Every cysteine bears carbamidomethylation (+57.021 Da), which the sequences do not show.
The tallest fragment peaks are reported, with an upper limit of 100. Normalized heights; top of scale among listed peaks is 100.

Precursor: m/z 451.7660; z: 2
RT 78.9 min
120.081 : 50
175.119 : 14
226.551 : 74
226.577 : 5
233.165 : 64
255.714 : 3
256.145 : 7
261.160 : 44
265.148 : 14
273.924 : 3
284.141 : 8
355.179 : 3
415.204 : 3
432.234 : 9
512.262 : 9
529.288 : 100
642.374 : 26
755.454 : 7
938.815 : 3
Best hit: FLIPWAR
Match confidence: 0.99
Not ruled out: none close
Modifications: none
Chemical formula: C46H67N11O8
Theoretical neutral mass: 901.5174 Da
Cleavages seen: 5 of 6
Identified fragments: immonium F (120.081), y(1) (175.119), a(2) (233.165), internal-PW-CO (256.145), b(2) (261.160), y(4) 2+ (265.148), internal-PW (284.141), internal-PWA (355.179), y(3)-NH3 (415.204), y(3) (432.234), y(4)-NH3 (512.262), y(4) (529.288), y(5) (642.374), y(6) (755.454)

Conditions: This one is from Fomitopsis pinicola. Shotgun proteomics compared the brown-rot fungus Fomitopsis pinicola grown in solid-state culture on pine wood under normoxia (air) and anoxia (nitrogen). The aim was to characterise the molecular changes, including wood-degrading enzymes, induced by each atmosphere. Proteolysis was carried out with trypsin. The spectra were recorded on Orbitrap Exploris 480.